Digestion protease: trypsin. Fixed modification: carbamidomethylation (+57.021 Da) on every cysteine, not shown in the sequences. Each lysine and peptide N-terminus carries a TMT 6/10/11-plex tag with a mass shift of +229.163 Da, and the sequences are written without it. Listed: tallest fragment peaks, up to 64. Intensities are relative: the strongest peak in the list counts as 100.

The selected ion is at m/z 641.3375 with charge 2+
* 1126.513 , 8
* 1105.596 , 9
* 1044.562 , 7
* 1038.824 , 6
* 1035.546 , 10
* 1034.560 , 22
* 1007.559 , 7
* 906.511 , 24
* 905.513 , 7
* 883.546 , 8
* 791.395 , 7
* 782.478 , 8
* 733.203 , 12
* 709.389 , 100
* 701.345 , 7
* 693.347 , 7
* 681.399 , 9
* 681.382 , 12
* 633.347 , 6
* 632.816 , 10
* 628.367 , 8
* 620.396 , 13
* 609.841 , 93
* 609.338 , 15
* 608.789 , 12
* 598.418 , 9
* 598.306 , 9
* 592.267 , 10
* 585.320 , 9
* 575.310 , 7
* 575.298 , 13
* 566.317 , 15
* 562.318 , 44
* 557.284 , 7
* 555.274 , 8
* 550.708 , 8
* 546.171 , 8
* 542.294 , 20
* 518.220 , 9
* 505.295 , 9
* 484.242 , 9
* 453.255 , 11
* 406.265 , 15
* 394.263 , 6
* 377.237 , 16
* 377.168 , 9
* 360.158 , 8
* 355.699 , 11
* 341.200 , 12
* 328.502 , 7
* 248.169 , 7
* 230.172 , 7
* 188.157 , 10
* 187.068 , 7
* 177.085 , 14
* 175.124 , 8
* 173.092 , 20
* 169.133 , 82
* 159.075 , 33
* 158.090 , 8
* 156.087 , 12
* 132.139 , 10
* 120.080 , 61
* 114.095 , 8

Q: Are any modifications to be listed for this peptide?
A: No, nothing to report.

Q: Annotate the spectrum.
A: y2 (177.09) | y4 (377.17) | b1 (377.24) | b2 (505.30) | b3 (562.32) | b4 (709.39) | b6 (905.51) | b7 (1034.56) | b8 (1105.60) | y2-H2O (159.08) | y6-H2O (555.27) | a4 (681.40) | prec-NH3^2 (632.82) | internal-PVEAS (484.24) | immonium F (120.08) | whole tag (230.17)

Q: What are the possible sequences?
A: FQGFPVEASA [confident]

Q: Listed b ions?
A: b1, b2, b3, b4, b6, b7 and b8.